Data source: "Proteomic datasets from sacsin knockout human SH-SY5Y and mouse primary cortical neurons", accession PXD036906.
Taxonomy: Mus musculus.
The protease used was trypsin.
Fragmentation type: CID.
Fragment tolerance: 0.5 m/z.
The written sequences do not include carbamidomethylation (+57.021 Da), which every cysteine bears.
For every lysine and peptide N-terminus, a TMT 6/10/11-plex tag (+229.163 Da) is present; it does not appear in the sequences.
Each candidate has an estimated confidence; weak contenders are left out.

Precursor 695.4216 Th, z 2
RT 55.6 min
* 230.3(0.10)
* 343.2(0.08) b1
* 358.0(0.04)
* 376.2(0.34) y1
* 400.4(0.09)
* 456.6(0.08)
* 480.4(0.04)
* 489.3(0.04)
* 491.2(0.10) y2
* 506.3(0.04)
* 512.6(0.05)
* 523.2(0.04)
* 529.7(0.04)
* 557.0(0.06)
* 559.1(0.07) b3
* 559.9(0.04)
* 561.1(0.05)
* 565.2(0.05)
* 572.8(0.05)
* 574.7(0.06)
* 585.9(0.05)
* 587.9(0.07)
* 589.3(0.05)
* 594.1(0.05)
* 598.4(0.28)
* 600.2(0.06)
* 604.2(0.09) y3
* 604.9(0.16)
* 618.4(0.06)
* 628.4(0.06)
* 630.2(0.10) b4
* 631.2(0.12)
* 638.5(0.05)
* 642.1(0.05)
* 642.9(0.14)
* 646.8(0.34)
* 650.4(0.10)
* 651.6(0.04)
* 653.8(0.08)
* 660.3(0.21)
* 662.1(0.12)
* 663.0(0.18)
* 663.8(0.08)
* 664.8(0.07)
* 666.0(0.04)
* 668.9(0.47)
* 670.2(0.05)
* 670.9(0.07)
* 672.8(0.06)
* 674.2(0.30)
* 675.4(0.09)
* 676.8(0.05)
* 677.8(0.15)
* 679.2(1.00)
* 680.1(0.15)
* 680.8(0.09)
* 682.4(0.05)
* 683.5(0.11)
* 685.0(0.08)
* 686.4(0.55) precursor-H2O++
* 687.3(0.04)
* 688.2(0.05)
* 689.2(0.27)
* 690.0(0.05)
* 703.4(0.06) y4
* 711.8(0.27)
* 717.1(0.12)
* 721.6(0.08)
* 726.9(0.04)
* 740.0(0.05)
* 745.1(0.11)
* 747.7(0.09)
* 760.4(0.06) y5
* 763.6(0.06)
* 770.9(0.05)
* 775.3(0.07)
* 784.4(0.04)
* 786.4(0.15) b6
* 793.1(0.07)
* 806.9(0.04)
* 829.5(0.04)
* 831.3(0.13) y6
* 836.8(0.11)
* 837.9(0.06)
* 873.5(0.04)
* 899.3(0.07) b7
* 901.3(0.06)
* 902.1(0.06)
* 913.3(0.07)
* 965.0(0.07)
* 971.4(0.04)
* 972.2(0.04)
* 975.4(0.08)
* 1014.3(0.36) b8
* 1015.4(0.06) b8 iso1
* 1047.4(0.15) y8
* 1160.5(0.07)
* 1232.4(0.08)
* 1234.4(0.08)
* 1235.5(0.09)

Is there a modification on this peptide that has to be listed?
The answer is no.

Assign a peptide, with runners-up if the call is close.
LSEAGVLDK
ID confidence: 90%

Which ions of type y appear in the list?
y1, y2, y3, y4, y5, y6 and y8.

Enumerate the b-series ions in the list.
b1, b3, b4, b6, b7 and b8.